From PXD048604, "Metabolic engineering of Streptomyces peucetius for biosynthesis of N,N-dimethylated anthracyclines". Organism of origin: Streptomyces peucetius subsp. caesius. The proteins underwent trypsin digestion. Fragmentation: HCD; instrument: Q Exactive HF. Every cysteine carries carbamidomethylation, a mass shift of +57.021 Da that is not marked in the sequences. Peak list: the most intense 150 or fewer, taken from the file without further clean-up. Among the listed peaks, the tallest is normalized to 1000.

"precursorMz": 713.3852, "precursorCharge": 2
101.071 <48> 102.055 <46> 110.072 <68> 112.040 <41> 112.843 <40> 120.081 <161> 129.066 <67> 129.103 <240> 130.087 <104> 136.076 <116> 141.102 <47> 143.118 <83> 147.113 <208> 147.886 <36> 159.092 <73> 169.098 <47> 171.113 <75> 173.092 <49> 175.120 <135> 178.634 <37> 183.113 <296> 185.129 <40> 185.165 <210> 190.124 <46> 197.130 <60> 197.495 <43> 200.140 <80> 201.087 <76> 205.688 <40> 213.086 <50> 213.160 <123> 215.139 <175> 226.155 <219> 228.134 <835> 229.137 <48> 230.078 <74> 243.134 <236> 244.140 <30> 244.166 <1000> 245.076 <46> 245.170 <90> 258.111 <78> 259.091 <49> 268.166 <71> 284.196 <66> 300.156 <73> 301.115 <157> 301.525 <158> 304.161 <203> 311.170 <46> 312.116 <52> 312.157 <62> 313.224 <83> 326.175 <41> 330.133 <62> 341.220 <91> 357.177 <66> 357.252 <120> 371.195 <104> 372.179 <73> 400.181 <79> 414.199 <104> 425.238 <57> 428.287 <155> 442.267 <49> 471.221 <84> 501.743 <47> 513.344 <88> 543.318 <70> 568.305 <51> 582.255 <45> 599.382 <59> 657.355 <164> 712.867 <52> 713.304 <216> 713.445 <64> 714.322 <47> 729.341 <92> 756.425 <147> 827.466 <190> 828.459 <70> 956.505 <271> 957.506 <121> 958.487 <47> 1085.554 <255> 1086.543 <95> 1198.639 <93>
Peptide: GAVLEEAVNDALPK - 99%
Modified residues: none | Elemental formula: C62H104N16O22 | Precursor mass error: +3.3 ppm | Bonds covered: 12 of 13 | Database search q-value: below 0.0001 | Taxon: Streptomyces peucetius | Observed mass: 1424.756 Da
Annotation: 244.166 y2; 228.134 b3; 956.505 y9; 1085.554 y10; 129.103 y1-H2O; 243.134 internal-LE; 226.155 y2-H2O; 185.165 internal-VL-CO; 147.113 y1; 827.466 y8; 215.139 internal-LE-CO; 657.355 y6; 301.115 internal-NDA; 428.287 y4; 756.425 y7; 213.160 internal-VL; 957.506 y9 iso1; 357.252 y3; 130.087 y1-NH3; 414.199 internal-EAVN; 1198.639 y11; 341.220 b4; 245.170 y2 iso1; 143.118 internal-AV-CO; 313.224 a4; 200.140 a3; 400.181 internal-AVND; 201.087 internal-EA; 171.113 internal-AV; 230.078 internal-ND; 372.179 internal-LEE; 300.156 internal-EAV; 543.318 y5; 129.066 b2; 284.196 internal-AVL; 330.133 internal-EEA; 259.091 internal-EE; 173.092 internal-EA-CO; 101.071 a2; 229.137 b3 iso1; 102.055 imm(E); 185.129 internal-AL